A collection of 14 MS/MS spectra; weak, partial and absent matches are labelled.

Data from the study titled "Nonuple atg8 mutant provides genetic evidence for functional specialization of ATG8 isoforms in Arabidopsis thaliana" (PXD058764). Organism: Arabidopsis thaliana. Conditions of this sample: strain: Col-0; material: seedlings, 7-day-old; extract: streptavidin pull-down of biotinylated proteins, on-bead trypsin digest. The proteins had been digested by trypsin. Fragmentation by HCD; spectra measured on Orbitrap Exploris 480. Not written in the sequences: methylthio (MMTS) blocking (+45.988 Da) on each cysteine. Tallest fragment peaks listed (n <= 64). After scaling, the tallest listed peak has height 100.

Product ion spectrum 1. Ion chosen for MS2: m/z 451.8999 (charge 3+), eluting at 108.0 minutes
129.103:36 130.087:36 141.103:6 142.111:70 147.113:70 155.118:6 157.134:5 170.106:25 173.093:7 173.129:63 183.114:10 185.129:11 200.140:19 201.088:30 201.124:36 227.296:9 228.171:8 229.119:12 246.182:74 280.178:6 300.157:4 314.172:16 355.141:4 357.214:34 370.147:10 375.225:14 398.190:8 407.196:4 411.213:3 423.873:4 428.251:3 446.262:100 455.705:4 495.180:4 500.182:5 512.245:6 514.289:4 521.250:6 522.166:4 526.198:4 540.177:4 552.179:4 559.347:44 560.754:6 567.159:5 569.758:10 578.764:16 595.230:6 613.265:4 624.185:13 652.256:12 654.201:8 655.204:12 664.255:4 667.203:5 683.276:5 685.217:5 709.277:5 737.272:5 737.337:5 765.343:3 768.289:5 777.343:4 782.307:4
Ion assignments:
446.262	y4
246.182	y2
147.113	y1
173.129	SI-28 internal
559.347	y5
201.124	SI internal
130.087	y1-17
129.103	y1-18
357.214	y3-18
201.088	AE internal
200.140	a2
314.172	IAE internal
375.225	y3
229.119	LD internal
185.129	IA internal
183.114	SI-18 internal
228.171	y2-18
173.093	AE-28 internal
595.230	b5
280.178	y5^2
157.134	IA-28 internal
777.343	b7-18
664.255	b6-18
300.157	AEV internal
428.251	y4-18
Proposed sequence: NLDLDSIIAEVK with an aluminium ion in place of three protons (+23.958 Da); the site is not settled
Estimated confidence: probable, 90%
Alternative assignments: n/a

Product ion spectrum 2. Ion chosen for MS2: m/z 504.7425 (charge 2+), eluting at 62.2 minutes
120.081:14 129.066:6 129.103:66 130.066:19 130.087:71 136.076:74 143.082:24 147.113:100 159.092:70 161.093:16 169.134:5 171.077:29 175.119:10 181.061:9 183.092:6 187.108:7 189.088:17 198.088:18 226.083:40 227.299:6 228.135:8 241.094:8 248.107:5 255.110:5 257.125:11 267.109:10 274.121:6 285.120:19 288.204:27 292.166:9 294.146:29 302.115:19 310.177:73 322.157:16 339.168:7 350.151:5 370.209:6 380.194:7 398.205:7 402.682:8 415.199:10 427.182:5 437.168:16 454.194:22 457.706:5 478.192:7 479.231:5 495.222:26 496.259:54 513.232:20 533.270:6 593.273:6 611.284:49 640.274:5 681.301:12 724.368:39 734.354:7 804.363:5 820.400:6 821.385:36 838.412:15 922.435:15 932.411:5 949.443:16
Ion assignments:
147.113	y1
136.076	Imm-Y
310.177	y2
130.087	y1-17
159.092	Imm-W
129.103	y1-18
496.259	y3
611.284	y4
724.368	y5
821.385	y6-17
171.077	b2
495.222	b5-18
143.082	a2
513.232	b5
285.120	b3
302.115	DW internal
322.157	WY-28 internal
922.435	y7-17
838.412	y6
681.301	b6-18
257.125	a3
415.199	LDW internal
267.109	b3-18
292.166	y2-18
228.135	NL internal
398.205	b4
380.194	b4-18
370.209	a4
274.121	DW-28 internal
593.273	y4-18
820.400	y6-18
479.231	y3-17
350.151	WY internal
Proposed sequence: S[Dehydrated]TNLDWYK
Estimated confidence: possible, 55%
Alternative assignments: ST[Dehydrated]NLDWYK, unlikely, 30%
The peaks do not settle the modification site.

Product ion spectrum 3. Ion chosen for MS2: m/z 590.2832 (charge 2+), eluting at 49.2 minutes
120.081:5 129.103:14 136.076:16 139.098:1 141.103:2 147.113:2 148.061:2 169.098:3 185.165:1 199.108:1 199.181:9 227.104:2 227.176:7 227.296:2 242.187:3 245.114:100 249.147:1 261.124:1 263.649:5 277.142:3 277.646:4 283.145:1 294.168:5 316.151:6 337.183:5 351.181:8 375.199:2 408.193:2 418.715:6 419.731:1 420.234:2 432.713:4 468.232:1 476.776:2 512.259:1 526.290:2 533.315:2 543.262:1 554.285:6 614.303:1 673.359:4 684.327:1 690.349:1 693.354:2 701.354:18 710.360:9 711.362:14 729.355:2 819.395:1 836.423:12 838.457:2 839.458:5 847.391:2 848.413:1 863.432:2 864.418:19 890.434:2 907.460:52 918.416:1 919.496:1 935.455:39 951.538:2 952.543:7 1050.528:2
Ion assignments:
245.114	y2
907.460	a7
935.455	b7
864.418	b6
701.354	b5
136.076	Imm-Y
836.423	a6
351.181	b5^2
316.151	y3
554.285	b4
294.168	b2
120.081	Imm-F
277.646	b4^2
432.713	b6^2
673.359	a5
169.098	AP internal
277.142	b2-17
148.061	y1
141.103	AP-28 internal
227.104	y2-18
847.391	b6-17
526.290	a4
408.193	PYF internal
261.124	PY internal
468.232	b7^2
684.327	b5-17
Proposed sequence: RHPYFYAPE
Estimated confidence: confident, 99%
Alternative assignments: n/a
Calculated mass: 1178.5509 Da; Error: +0.8 ppm; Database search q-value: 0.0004; Order not shown by the fragments: R1-H2, P3-Y4

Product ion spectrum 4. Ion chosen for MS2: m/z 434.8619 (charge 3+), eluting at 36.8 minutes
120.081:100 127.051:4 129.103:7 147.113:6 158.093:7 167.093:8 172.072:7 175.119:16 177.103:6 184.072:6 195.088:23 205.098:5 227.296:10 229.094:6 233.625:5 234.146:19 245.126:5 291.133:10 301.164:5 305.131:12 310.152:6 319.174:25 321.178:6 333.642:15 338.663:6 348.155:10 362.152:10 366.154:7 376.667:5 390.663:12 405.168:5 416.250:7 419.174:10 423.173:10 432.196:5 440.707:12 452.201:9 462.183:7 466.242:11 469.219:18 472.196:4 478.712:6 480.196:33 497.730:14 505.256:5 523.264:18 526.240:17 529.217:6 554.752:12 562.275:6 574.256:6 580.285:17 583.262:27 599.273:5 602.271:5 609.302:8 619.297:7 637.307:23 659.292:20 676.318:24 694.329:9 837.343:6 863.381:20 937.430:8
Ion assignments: no ion series assigned
Proposed sequence: none found

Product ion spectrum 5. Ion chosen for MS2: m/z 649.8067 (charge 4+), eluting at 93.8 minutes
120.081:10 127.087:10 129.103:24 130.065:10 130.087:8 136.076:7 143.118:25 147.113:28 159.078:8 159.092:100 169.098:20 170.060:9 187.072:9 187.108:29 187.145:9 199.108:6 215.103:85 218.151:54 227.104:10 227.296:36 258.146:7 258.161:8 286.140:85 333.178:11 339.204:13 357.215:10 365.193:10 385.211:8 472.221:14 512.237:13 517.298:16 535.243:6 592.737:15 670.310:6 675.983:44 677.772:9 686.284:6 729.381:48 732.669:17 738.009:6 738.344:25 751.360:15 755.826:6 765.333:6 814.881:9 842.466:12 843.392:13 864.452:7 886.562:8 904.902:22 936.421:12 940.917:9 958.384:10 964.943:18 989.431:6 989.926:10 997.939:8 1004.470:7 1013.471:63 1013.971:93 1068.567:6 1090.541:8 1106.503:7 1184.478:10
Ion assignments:
159.092	Imm-W
1013.971	y19^2 M+1
215.103	b2
286.140	b3
1013.471	y19^2
218.151	y2
729.381	y7
675.983	y19^3
187.108	a2
147.113	y1
129.103	y1-18
964.943	y18^2
517.298	y5
472.221	DAVW internal
843.392	y16^2
512.237	PDALD internal
842.466	y8
333.178	y3
357.215	a4
365.193	y7^2
187.072	DA internal
814.881	y15^2
385.211	b4
130.087	y1-17
159.078	AS internal
1090.541	y10
258.146	a3
1106.503	y20^2
1004.470	y19-18^2
738.009	y20^3
535.243	PGWGH internal
Proposed sequence: VDAVWPGWGHASENPELPDALDAK and a sodium ion in place of a proton (+21.982 Da), position not fixed by the fragments
Estimated confidence: probable, 90%
Alternative assignments: n/a

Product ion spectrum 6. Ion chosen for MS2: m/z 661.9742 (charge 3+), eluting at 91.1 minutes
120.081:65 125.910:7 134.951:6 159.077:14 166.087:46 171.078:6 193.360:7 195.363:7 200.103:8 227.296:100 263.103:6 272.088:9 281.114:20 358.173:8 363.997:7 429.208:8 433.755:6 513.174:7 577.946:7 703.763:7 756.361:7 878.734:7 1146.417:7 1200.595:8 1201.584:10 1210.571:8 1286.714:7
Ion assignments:
120.081	Imm-F
166.087	y1
281.114	y2
159.077	b2
358.173	b4
429.208	b5
200.103	AQ internal
263.103	y2-18
Proposed sequence: TGAQAIHPGYGFLSESSDF
Estimated confidence: probable, 90%
Alternative assignments: n/a
Calculated mass: 1982.9010 Da; Error: -0.1 ppm; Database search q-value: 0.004; Order not shown by the fragments: T1-G2, A3-Q4, I6-S17

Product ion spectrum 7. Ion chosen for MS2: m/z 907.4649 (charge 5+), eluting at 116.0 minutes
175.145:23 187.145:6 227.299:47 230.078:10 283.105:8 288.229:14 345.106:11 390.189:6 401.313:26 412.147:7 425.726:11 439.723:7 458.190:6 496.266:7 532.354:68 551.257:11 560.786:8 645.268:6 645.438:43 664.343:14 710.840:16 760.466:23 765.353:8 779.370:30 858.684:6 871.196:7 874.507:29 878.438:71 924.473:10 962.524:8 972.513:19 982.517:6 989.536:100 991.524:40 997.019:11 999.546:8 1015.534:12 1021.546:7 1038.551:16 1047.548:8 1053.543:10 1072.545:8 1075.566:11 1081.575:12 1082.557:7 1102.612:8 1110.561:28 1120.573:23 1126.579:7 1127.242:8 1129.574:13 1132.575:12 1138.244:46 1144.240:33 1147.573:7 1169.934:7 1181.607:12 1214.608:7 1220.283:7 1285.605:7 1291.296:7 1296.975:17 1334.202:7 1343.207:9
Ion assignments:
878.438	b8
991.524	b9
779.370	b7
1120.573	b10
710.840	b13^2
1038.551	y27^3
664.343	b6
1181.607	y31^3
1081.575	y28^3
551.257	b5
345.106	DND internal
560.786	b10^2
439.723	b8^2
496.266	b9^2
187.145	y3^2
458.190	LDND internal
390.189	b7^2
Proposed sequence: LGEHNIDVLEGNEQFINAAK[Trimethyl]IITHPNFNGNTLDNDIM[Oxidation]LIK
Estimated confidence: unlikely, 20%
Alternative assignments: LGEHNIDVLEGNEQFINAAK[Trimethyl]IITH[Oxidation]PNFNGNTLDNDIMLIK, unlikely, 5%
The peaks do not settle the modification site.

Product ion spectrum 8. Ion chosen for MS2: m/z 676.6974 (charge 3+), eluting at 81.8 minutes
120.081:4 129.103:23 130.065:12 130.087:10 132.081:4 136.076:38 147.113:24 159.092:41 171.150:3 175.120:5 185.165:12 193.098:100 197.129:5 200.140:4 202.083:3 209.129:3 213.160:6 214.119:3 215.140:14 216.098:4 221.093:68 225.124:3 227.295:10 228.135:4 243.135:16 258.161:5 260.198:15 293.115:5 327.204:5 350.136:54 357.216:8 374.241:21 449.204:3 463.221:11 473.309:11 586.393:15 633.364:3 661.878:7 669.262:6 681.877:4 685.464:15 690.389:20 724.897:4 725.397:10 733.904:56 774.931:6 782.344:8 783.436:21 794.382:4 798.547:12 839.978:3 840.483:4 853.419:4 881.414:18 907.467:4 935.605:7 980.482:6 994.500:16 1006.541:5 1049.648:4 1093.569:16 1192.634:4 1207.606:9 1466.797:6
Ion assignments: no ion series assigned
Proposed sequence: no confident match

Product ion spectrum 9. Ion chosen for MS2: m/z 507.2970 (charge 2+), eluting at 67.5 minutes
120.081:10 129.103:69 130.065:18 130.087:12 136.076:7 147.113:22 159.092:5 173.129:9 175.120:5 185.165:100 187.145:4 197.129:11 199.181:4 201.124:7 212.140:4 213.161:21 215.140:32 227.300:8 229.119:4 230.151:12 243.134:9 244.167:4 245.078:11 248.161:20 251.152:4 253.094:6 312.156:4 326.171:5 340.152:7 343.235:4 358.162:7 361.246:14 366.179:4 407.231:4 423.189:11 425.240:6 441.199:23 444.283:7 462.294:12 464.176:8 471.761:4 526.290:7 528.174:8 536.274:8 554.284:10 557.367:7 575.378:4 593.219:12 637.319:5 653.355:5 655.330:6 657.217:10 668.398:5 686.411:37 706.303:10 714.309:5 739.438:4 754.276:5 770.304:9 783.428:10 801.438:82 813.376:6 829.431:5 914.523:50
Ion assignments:
185.165	a2
801.438	y7
129.103	y1-18
914.523	y8
686.411	y6
215.140	LT internal
441.199	DE[Dehydrated]LT internal
147.113	y1
213.161	b2
248.161	y2
361.246	y3
462.294	y4
130.087	y1-17
230.151	y2-18
197.129	LT-18 internal
783.428	y7-18
444.283	y4-18
340.152	LDE[Dehydrated] internal
201.124	LD-28 internal
557.367	y5-18
668.398	y6-18
653.355	b6
326.171	E[Dehydrated]LT internal
229.119	LD internal
187.145	LT-28 internal
575.378	y5
343.235	y3-18
Proposed sequence: VLDE[Dehydrated]LTLTK
Estimated confidence: likely, 80%
Alternative assignments: VLDELT[Dehydrated]LTK, unlikely, 10%
The peaks do not settle the modification site.
Protein: Keratin, type I cytoskeletal 10 (KRT10, P13645)

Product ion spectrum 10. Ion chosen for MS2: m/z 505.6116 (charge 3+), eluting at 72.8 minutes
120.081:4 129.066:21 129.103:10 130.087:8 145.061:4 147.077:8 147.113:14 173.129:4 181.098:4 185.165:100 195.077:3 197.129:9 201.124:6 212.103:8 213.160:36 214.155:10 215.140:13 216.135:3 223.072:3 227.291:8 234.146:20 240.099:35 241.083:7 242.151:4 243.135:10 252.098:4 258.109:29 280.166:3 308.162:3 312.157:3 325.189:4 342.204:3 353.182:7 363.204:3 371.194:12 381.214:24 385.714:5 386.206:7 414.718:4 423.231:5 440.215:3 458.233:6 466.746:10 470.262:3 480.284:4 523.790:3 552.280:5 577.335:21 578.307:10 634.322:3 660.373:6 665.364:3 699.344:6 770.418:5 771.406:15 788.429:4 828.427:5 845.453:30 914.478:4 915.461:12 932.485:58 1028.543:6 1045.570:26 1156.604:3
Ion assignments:
185.165	a2
932.485	y9
213.160	b2
240.099	EQ-18 internal
845.453	y8
258.109	EQ internal
1045.570	y10
381.214	y3
577.335	y5
234.146	y2
771.406	y7-17
147.113	y1
215.140	LE-28 internal
915.461	y9-17
371.194	LEQ internal
214.155	QL-28 internal
129.103	y1-18
578.307	y11-18^2
466.746	y9^2
243.135	LE internal
197.129	PV internal
212.103	QT[Dehydrated] internal
130.087	y1-17
353.182	LEQ-18 internal
386.206	y7-17^2
458.233	y9-17^2
1028.543	y10-17
201.124	LS internal
660.373	y6
828.427	y8-17
423.231	y8^2
770.418	y7-18
385.714	y7-18^2
120.081	Imm-F
914.478	y9-18
181.098	T[Dehydrated]P internal
173.129	LS-28 internal
414.718	y8-17^2
145.061	SG internal
788.429	y7
480.284	y4
242.151	QL internal
216.135	y2-18
1156.604	y11-17
470.262	b4
363.204	y3-18
280.166	y5-18^2
342.204	b3
Proposed sequence: VLEQLSGQT[Dehydrated]PVFSK
Estimated confidence: probable, 90%
Alternative assignments: n/a
Calculated mass: 1513.8140 Da; Error: -0.7 ppm; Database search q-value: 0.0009; Order not shown by the fragments: V1-L2

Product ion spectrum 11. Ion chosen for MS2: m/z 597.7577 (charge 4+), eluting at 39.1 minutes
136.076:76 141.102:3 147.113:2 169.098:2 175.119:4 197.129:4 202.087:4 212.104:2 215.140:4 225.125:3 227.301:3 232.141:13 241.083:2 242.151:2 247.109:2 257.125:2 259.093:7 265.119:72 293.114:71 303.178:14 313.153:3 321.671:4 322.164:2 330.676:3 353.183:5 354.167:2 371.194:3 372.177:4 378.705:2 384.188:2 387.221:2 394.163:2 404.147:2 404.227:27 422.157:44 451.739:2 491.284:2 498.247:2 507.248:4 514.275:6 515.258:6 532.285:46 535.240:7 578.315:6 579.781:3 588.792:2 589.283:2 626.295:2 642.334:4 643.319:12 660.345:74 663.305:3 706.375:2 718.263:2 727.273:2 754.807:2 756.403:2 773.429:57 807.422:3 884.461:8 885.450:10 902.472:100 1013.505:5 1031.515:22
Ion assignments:
578.315	y6
141.102	a2
807.422	y8
169.098	b2
706.375	y7
147.113	y1
491.284	y5
384.188	b4
Proposed sequence: APNTPASGANGDGSMSQTQSGSTVK with a potassium ion in place of a proton (+37.956 Da); the site is not settled
Estimated confidence: possible, 40%
Alternative assignments: n/a

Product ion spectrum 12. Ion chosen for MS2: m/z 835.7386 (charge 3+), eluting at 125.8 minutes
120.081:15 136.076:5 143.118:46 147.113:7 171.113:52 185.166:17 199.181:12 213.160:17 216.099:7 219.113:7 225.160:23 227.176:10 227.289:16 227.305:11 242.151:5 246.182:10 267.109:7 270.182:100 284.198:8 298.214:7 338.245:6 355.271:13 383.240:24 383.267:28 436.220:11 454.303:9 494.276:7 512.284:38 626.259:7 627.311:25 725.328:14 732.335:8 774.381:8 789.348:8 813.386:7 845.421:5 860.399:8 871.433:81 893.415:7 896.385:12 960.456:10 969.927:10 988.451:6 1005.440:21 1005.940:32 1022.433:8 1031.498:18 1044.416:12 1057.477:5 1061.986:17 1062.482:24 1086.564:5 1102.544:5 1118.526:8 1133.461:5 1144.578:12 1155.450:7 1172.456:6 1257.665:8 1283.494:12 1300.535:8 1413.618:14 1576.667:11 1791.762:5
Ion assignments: no ion series assigned
Proposed sequence: unassigned

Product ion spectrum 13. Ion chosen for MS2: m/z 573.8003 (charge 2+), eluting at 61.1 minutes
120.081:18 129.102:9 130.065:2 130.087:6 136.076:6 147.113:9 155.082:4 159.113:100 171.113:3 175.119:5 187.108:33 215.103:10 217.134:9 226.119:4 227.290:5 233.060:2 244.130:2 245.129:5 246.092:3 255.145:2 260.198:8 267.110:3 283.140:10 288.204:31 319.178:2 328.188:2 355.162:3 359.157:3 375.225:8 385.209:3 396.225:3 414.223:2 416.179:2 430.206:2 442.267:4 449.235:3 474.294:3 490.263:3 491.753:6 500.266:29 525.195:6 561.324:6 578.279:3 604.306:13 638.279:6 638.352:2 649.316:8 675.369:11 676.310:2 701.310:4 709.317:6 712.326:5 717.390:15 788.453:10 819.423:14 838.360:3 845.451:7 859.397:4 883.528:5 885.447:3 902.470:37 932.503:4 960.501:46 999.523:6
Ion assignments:
902.470	y8
288.204	y2
500.266	y9^2
120.081	Imm-F
717.390	y6
604.306	y5
283.140	PGQ internal
217.134	a2
845.451	y7
491.753	y9-17^2
999.523	y9
175.119	y1
245.129	b2
859.397	b8
885.447	y8-17
396.225	PGQL internal
490.263	y4
414.223	y7-18^2
430.206	b4
Proposed sequence: FPGQLNSDLR
Estimated confidence: probable, 90%
Alternative assignments: n/a
Calculated mass: 1145.5829 Da; Error: +2.7 ppm; Order not shown by the fragments: S7-D8

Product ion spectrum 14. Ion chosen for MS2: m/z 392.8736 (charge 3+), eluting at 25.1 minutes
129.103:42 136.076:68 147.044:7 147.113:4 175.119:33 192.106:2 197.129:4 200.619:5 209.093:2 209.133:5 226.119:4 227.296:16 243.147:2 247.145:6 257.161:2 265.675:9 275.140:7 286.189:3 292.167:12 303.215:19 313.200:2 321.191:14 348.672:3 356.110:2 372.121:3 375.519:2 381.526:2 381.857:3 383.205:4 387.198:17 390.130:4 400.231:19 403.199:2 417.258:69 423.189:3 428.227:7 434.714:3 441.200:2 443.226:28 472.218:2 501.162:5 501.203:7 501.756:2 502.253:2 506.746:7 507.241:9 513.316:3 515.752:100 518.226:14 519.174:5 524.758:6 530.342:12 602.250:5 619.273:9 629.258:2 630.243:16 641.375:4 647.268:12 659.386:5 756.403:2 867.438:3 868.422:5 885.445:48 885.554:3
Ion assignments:
515.752	y8-18^2
417.258	y3
136.076	Imm-Y
885.445	y7
175.119	y1
443.226	y7^2
303.215	y2
400.231	y3-17
387.198	precursor-17^3
630.243	b5-17
518.226	b4
321.191	y5-18^2
292.167	b2
647.268	b5
530.342	y4
265.675	y4^2
619.273	a5
275.140	b2-17
501.203	b4-17
524.758	y8^2
868.422	y7-17
659.386	y5
209.133	y3^2
200.619	y3-17^2
519.174	YED[Dehydrated]E internal
641.375	y5-18
390.130	YED[Dehydrated] internal
286.189	y2-17
434.714	y7-17^2
513.316	y4-17
372.121	YED[Dehydrated]-18 internal
867.438	y7-18
629.258	b5-18
756.403	y6
356.110	ED[Dehydrated]E internal
403.199	b3-18
243.147	NK internal
257.161	y4-17^2
Proposed sequence: KYED[Dehydrated]EINKR
Estimated confidence: possible, 55%
Alternative assignments: KYE[Dehydrated]DEINKR, unlikely, 30%
The peaks do not settle the modification site.